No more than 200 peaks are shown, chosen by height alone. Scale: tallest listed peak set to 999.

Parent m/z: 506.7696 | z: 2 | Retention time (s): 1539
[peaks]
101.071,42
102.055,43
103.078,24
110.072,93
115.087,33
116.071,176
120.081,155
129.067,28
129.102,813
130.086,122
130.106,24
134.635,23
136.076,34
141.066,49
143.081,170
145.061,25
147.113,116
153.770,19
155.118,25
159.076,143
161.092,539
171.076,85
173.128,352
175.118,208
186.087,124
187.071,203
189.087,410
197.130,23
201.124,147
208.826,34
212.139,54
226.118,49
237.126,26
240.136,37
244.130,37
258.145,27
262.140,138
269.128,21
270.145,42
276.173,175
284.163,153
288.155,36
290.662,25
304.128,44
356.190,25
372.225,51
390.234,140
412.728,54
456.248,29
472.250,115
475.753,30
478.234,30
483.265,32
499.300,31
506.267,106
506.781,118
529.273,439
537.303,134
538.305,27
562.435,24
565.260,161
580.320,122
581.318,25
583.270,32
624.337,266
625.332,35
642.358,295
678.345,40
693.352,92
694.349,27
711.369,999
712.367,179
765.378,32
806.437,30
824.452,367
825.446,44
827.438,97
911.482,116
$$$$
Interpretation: TSISSFKDK
Match confidence: secure
Modified residues: none
Formula: C44H73N11O16
Calculated mass: 1011.5237 Da
Explained intensity: 62%
Cleavages seen: 8 of 8
Neutral mass: 1011.525 Da
Stretches of unproven order: none
Interpreted peaks:
120.081 imm. F
129.102 y1-H2O
130.086 y1-NH3
130.106 y1-H2O+i
147.113 y1
161.092 a2
171.076 b2-H2O
173.128 SI-CO internal
189.087 b2
201.124 SI internal
244.130 y2-H2O
262.140 y2
270.145 SIS-H2O internal
276.173 FK internal
284.163 b3-H2O
288.155 SIS internal
356.190 y6^2
372.225 y3-H2O
390.234 y3
412.728 y7^2
456.248 y8^2
478.234 SFKD internal
537.303 y4
538.305 y4+i
624.337 y5
693.352 y6-H2O
694.349 y6-H2O+i
711.369 y6
712.367 y6+i
806.437 y7-H2O
824.452 y7
911.482 y8

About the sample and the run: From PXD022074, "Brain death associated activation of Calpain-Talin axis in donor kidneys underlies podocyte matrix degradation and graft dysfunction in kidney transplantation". The specimen is from Homo sapiens. The sample: run type: fraction series; material: kidney cortex biopsy, pooled; fraction: gel slice 10. Cleavage enzyme: trypsin. The mass spectrometer was Q Exactive HF.